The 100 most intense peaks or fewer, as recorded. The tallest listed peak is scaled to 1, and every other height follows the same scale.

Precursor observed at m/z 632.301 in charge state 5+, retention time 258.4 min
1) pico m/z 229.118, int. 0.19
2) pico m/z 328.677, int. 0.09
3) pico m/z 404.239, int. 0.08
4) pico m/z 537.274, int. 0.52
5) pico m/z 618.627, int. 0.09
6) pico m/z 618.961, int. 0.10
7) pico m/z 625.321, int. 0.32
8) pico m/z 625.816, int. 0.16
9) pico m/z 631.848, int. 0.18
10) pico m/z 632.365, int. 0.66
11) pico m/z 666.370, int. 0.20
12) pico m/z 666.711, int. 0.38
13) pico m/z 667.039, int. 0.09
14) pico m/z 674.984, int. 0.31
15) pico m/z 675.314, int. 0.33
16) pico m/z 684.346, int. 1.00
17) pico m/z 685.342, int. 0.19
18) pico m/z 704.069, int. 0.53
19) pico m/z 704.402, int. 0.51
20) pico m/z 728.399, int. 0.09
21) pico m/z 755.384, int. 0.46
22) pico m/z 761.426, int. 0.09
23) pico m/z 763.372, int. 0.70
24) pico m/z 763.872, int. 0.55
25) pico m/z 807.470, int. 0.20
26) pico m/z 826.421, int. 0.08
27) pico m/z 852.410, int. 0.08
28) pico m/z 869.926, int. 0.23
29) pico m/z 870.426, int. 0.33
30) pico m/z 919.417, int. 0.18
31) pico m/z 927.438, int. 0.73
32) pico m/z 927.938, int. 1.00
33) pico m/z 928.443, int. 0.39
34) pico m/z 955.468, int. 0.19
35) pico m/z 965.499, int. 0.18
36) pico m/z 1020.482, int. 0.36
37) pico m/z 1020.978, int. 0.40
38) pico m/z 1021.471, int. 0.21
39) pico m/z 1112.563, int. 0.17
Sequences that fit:
1. LHTANFAAEYWDNVFEHFLEEYKAGR 99%
Modified residues: none
Chemical formula: C147H201N37O42
Cleavages seen: 13 of 25
Measured neutral mass: 3156.469 Da
Order not fixed by the main ion series: L1-N5, N13-V14, F15-E16, E20-R26
Ion assignments: 537.274 b5; 618.627 y15+++; 618.961 y15+++ isotope; 625.321 y10++; 684.346 b6; 755.384 b7; 763.372 y12++; 763.872 y12++ isotope; 826.421 b8; 852.410 y7; 869.926 y14++; 870.426 y14++ isotope; 927.438 y15++; 927.938 y15++ isotope; 928.443 y15++ 2nd isotope; 955.468 b9; 965.499 y8; 1020.482 y16++; 1020.978 y16++ isotope; 1021.471 y16++ 2nd isotope; 1112.563 y9

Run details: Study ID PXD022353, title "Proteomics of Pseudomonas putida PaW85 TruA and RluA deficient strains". Sample from Pseudomonas putida KT2440. The sample: strain: PaW85 (KT2440 isogenic); material: whole cells; genotype: wild type; medium: M9 glucose + casamino acids; time: mid-log phase. Digestion of the proteins employed trypsin. Instrument used: LTQ Orbitrap XL.